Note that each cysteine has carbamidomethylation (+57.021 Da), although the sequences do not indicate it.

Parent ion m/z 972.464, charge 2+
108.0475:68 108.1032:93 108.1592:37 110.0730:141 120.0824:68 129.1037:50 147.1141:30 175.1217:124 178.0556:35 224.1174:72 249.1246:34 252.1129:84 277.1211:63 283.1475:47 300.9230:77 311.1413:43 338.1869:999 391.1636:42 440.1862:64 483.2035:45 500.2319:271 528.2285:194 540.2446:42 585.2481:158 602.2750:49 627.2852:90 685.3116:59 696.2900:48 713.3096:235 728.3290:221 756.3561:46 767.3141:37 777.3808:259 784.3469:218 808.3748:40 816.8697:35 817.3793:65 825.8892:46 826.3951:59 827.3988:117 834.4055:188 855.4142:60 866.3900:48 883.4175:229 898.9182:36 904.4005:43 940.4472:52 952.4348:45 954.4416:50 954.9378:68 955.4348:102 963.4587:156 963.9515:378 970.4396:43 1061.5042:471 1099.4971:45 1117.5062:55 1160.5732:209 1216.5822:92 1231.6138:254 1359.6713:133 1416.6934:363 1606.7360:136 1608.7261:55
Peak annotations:
mz,ion
338.19,y2
1061.50,y9
963.95,precursor-NH3 2+
1416.69,y13
500.23,a4
777.38,y14 2+
1231.61,y11
713.31,b6
883.42,b8
728.33,y6
784.35,b7
1160.57,y10
528.23,b4
834.41,y15 2+
585.25,b5
963.46,precursor-H2O 2+
110.07,imm. H
1606.74,b15
1359.67,y12
175.12,y1
827.40,y7
1216.58,b11
627.29,y5
252.11,internal NH
224.12,internal NH-CO
120.08,imm. F
277.12,b2
826.40,y15-NH3 2+ isotope
685.31,a6
696.29,b6-NH3
866.39,b8-NH3
756.36,a7
825.89,y15-NH3 2+
952.43,b9-H2O
970.44,b9
391.16,b3
540.24,y4
767.31,b7-NH3
898.92,y16 2+
249.12,a2
Suggested sequence: FENHGQAVSFVTSSDYR
Reliability: 99%
Calculated monoisotopic mass: 1942.8810 Da
Bond coverage: 15 of 16
Source protein: RNA helicase (deaD, A0A1D2KMV1)
Observed mass: 1942.913 Da
Residues the ladder does not order: S14-D15

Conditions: Conditions of this sample: material: bacterial cells; medium: meat simulation medium; time: exponential growth phase. The protease here was trypsin. The measurements used Q Exactive HF-X as the mass spectrometer and HCD for fragmentation.